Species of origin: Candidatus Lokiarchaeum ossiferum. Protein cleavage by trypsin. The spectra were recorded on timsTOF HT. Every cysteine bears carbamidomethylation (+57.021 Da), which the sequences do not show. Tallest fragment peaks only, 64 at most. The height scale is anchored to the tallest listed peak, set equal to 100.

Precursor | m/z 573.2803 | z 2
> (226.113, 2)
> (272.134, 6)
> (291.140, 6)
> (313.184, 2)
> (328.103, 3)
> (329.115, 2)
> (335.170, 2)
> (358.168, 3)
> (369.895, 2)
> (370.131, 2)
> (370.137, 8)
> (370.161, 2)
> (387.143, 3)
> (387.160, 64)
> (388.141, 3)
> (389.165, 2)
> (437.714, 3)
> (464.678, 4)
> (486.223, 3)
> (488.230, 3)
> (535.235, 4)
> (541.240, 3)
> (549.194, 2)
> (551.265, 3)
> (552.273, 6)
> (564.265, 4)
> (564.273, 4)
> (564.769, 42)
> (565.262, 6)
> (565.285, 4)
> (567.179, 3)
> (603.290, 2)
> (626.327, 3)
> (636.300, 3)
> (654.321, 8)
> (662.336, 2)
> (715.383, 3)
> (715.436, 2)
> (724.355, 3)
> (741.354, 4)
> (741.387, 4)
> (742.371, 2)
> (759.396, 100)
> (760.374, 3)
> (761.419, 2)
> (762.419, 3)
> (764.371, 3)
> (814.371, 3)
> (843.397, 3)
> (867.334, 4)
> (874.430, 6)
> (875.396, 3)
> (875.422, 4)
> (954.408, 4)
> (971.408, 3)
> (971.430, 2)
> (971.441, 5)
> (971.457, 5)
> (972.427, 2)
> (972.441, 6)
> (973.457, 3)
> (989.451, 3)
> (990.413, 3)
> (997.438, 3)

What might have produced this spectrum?
RDDPGLSTER, 99%

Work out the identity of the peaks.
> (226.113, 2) ?
> (272.134, 6) b2
> (291.140, 6) ?
> (313.184, 2) ?
> (328.103, 3) ?
> (329.115, 2) ?
> (335.170, 2) ?
> (358.168, 3) ?
> (369.895, 2) ?
> (370.131, 2) ?
> (370.137, 8) b3-NH3
> (370.161, 2) ?
> (387.143, 3) ?
> (387.160, 64) b3
> (388.141, 3) ?
> (389.165, 2) ?
> (437.714, 3) y8^2
> (464.678, 4) ?
> (486.223, 3) b9^2
> (488.230, 3) ?
> (535.235, 4) ?
> (541.240, 3) b5
> (549.194, 2) ?
> (551.265, 3) ?
> (552.273, 6) ?
> (564.265, 4) ?
> (564.273, 4) prec-H2O^2
> (564.769, 42) prec-NH3^2
> (565.262, 6) ?
> (565.285, 4) ?
> (567.179, 3) ?
> (603.290, 2) ?
> (626.327, 3) a6
> (636.300, 3) b6-H2O
> (654.321, 8) b6
> (662.336, 2) y6
> (715.383, 3) ?
> (715.436, 2) ?
> (724.355, 3) ?
> (741.354, 4) b7
> (741.387, 4) y7-H2O
> (742.371, 2) y7-NH3
> (759.396, 100) y7
> (760.374, 3) ?
> (761.419, 2) ?
> (762.419, 3) ?
> (764.371, 3) ?
> (814.371, 3) ?
> (843.397, 3) ?
> (867.334, 4) ?
> (874.430, 6) y8
> (875.396, 3) ?
> (875.422, 4) ?
> (954.408, 4) b9-NH3
> (971.408, 3) ?
> (971.430, 2) ?
> (971.441, 5) b9
> (971.457, 5) ?
> (972.427, 2) y9-NH3
> (972.441, 6) ?
> (973.457, 3) ?
> (989.451, 3) y9
> (990.413, 3) ?
> (997.438, 3) ?

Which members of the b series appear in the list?
b2, b3, b5, b6, b7 and b9.